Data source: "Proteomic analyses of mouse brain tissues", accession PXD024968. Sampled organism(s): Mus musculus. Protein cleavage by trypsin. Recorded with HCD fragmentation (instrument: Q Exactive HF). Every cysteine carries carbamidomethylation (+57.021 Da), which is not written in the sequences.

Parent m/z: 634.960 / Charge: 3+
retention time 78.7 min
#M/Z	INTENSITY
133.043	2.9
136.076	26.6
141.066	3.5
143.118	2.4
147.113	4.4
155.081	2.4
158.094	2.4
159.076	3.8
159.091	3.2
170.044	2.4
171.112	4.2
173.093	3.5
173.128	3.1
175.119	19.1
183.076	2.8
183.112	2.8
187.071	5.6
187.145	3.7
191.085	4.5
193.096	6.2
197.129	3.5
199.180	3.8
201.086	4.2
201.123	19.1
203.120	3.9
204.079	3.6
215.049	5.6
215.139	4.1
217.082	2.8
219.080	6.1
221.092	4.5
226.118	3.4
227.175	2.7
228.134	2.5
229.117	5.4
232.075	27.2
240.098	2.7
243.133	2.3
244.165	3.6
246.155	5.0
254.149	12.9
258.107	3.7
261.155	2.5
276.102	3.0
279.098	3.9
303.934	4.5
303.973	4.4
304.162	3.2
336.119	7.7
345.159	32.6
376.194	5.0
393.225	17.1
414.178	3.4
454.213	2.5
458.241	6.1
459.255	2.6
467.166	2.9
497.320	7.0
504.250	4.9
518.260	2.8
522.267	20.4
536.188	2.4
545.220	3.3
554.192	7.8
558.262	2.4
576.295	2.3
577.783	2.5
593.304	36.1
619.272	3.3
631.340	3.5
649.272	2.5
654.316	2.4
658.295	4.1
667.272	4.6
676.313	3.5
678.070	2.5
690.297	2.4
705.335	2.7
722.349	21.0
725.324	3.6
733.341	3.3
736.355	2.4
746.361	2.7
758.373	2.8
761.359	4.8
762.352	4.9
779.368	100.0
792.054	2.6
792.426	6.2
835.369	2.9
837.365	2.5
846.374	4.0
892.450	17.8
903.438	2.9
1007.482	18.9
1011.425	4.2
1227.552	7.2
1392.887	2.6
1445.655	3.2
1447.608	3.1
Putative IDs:
* ACLISMGYDLGEAEFAR, near certain
Monoisotopic mass: 1901.8652 Da
Bonds covered: 14 of 16
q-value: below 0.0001
Protein match: Alpha-actinin-2 (Actn2, Q9JI91)
Protein positions: 780-796
Fragment matches: 175.119: y1 | 246.155: y2 | 393.225: y3 | 522.267: y4 | 593.304: y5 | 722.349: y6 | 779.368: y7 | 892.450: y8 | 1007.482: y9 | 504.250: y9++ | 1227.552: y11 | 1445.655: y13 | 232.075: b2 | 345.159: b3 | 458.241: b4 | 676.313: b6 | 733.341: b7 | 1011.425: b9 | 158.094: y1-NH3 | 376.194: y3-NH3 | 761.359: y7-H2O | 762.352: y7-NH3 | 658.295: b6-H2O | 204.079: a2 | 143.118: internal LG-CO | 159.076: internal GE-CO | 171.112: internal LG | 173.093: internal EA-CO | 173.128: internal IS-CO | 183.076: internal EA-H2O | 183.112: internal IS-H2O | 187.071: internal GE | 191.085: internal SM-CO | 193.096: internal GY-CO | 199.180: internal LI-CO | 201.086: internal EA | 201.123: internal IS | 219.080: internal SM | 221.092: internal GY | 227.175: internal LI | 229.117: internal DL | 240.098: internal GEA-H2O | 258.107: internal GEA | 276.102: internal SMG | 279.098: internal YD | 336.119: internal GYD | 133.043: C(cam) immonium | 136.076: Y immonium